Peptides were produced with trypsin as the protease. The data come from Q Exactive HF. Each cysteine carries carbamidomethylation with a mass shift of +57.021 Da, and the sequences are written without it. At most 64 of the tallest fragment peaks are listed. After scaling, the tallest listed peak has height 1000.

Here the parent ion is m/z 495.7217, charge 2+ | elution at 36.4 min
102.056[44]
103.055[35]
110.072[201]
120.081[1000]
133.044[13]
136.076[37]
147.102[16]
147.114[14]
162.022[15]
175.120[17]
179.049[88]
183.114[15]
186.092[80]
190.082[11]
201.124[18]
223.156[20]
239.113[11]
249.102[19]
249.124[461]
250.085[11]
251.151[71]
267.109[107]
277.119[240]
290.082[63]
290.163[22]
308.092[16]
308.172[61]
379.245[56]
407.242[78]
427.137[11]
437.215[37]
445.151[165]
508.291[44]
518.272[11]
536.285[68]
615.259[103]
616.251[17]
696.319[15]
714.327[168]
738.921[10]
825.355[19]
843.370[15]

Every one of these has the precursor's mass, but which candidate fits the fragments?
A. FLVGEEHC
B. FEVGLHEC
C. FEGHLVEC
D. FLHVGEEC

Choice B, FEVGLHEC. Per candidate, the matched b and y ions number 3 for A, 7 for B, 5 for C and 3 for D.

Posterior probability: 99%
Peak annotations:
imm E: 102.056
imm H: 110.072
imm F: 120.081
imm C(cam): 133.044
y_1: 179.049
internal-LH-CO: 223.156
internal-HE-CO: 239.113
a_2: 249.124
internal-LH: 251.151
internal-HE: 267.109
b_2: 277.119
y_2-H2O: 290.082
y_2: 308.092
internal-GLH: 308.172
internal-VGLH: 407.242
y_3-H2O: 427.137
internal-GLHE: 437.215
y_3: 445.151
y_5: 615.259
y_6-H2O: 696.319
y_6: 714.327
y_7-H2O: 825.355
y_7: 843.370